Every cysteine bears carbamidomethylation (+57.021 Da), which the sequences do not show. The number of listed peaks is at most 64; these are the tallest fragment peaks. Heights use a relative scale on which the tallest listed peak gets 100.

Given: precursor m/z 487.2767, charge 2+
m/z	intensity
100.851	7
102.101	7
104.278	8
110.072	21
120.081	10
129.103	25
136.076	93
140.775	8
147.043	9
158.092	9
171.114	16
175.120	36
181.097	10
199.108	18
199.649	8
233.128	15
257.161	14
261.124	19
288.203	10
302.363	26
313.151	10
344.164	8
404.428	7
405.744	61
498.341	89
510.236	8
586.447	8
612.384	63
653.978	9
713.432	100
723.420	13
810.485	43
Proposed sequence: YPTNPLIR
Estimated confidence: 99%
Chemical formula: C45H72N12O12 | Theoretical neutral mass: 972.5393 Da | Error: -0.4 ppm | Backbone bonds with an ion: 6 of 7 | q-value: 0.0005 | Source protein: Protein transport protein SEC61 (SEC61, P32915) | Residues: 314-321 | Neutral mass: 972.539 Da | Residues the ladder does not order: P5-L6
Fragment matches: {"immonium Y": 136.08, "y1-NH3": 158.09, "int(PT-CO)": 171.11, "y1": 175.12, "int(PT-H2O)": 181.10, "int(PT)": 199.11, "a2": 233.13, "b2": 261.12, "y2": 288.20, "int(PTN)": 313.15, "b3-H2O": 344.16, "y7++": 405.74, "y4": 498.34, "y5": 612.38, "y6": 713.43, "y7": 810.49}

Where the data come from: Sample organism: Saccharomyces cerevisiae. The protein sample was treated with trypsin for digestion. Source instrument: Orbitrap Exploris 480.